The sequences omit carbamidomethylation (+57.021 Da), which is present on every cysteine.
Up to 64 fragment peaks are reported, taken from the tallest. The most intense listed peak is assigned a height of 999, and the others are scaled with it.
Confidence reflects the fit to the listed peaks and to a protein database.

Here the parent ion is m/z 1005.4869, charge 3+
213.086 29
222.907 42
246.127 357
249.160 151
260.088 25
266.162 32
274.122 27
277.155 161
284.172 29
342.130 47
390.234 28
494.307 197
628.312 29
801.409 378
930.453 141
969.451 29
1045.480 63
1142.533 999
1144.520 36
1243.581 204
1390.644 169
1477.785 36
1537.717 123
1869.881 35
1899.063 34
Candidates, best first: {"YLLNGLEKGESCIFFTPDEPETIEGR": "90%"}
Molecular formula: C134H204N32O45S
Matched intensity: 85%
Cleavages seen: 9 of 25
Source protein: MEDS domain-containing protein (NVIE_014510, A0A060HR79)
Neutral mass: 3013.439 Da
Residues whose order the peaks leave open: Y1-L2, N4-I13, P20-R26
Peak identities:
213.086 29 internal PD
222.907 42 ?
246.127 357 internal CI-CO
249.160 151 a2
260.088 25 ?
266.162 32 ?
274.122 27 internal CI
277.155 161 b2
284.172 29 ?
342.130 47 internal PDE
390.234 28 b3
494.307 197 ?
628.312 29 ?
801.409 378 y7
930.453 141 y8
969.451 29 ?
1045.480 63 y9
1142.533 999 y10
1144.520 36 ?
1243.581 204 y11
1390.644 169 y12
1477.785 36 ?
1537.717 123 y13
1869.881 35 ?
1899.063 34 ?

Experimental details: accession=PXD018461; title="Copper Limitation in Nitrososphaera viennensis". Organism of origin: Nitrososphaera viennensis EN76. Sample conditions: strain: EN76; material: cells; treatment: copper limitation (TETA chelator); time: 13 days; extract: TRIzol protein extract. Proteins were subjected to digestion with trypsin. Spectra were acquired on Q Exactive Plus. These are deconvoluted peaks, so an ion of higher charge, the precursor included, can appear at its 1+ m/z.